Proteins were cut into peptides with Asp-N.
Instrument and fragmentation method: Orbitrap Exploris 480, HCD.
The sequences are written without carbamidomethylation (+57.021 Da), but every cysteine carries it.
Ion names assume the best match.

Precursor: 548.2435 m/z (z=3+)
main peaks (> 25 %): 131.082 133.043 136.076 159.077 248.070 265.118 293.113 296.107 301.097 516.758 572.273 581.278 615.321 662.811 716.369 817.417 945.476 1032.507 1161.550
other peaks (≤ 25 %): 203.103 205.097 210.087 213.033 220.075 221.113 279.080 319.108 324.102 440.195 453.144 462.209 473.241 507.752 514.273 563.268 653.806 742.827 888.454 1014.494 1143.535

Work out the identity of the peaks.
221.113 is y2 +TT | 514.273 is y4 +RH | 615.321 is y5 +T | 716.369 is y6 +T | 817.417 is y7 +T | 888.454 is y8 +A | 945.476 is y9 +G | 473.241 is y9^2+ | 1032.507 is y10 +S | 516.758 is y10^2+ | 1161.550 is y11 +E | 581.278 is y11^2+ | 662.811 is y12^2+ +Y | 742.827 is y13^2+ +C | 159.077 is b2 +AS | 319.108 is b3 +C | 203.103 is y2-H2O | 1014.494 is y10-H2O | 507.752 is y10-H2O^2+ | 1143.535 is y11-H2O | 572.273 is y11-H2O^2+ | 653.806 is y12-H2O^2+ | 301.097 is b3-H2O | 131.082 is a2 | 220.075 is int(SC-CO) | 248.070 is int(SC) | 265.118 is int(YE-CO) | 293.113 is int(YE) | 296.107 is int(CY-CO) | 324.102 is int(CY) | 453.144 is int(CYE) | 133.043 is imm. C(cam) | 136.076 is imm. Y

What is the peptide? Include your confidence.
- ASCYESGATTTRHTT	almost certain, 99%

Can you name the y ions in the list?
y2, y4, y5, y6, y7, y8, y9, y10, y11, y12 and y13.

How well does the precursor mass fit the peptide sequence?
The expected m/z is 548.2424, making the error +2.1 ppm.

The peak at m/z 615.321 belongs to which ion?
Ion y5 is the peak at m/z 615.321: the last 5 residues (TRHTT), charge 1+.